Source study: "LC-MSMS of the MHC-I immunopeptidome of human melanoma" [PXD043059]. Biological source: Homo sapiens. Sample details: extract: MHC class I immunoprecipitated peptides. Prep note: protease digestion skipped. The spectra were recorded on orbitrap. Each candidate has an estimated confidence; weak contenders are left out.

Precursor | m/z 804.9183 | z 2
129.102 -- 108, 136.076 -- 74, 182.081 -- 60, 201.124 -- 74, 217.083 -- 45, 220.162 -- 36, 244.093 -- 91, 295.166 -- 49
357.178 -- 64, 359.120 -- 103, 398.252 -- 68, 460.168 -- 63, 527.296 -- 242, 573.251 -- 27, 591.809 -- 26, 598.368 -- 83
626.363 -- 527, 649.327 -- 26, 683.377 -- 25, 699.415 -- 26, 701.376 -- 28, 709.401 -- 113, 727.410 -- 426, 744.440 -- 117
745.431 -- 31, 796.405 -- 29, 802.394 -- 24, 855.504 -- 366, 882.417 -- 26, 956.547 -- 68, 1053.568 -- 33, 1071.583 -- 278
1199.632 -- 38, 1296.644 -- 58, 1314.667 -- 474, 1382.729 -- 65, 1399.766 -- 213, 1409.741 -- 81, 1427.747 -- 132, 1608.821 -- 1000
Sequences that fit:
1. RLQEVTKTDQDLY, probability 0.99
Precursor mass error: +4.1 ppm
Cleavages seen: 10 of 12
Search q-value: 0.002
From protein: Receptor-type tyrosine-protein phosphatase kappa (PTPRK, Q15262)
Protein positions: 256-268
Taxon: Homo sapiens
Order taken from the database: R1-Q3
Marked peaks: 136.076: imm Y; 182.081: y1; 201.124: int. VT; 217.083: int. TD; 244.093: int. DQ; 295.166: y2; 357.178: int. QEV; 359.120: int. DQD; 398.252: b3; 460.168: int. TDQD; 527.296: b4; 591.809: b10-17^2; 598.368: a5; 626.363: b5; 649.327: b11-17^2; 699.415: a6; 709.401: b6-18; 727.410: b6; 796.405: p-17^2; 855.504: b7; 882.417: y7; 956.547: b8; 1053.568: b9-18; 1071.583: b9; 1199.632: b10; 1296.644: b11-18; 1314.667: b11; 1409.741: b12-18; 1427.747: b12; 1608.821: p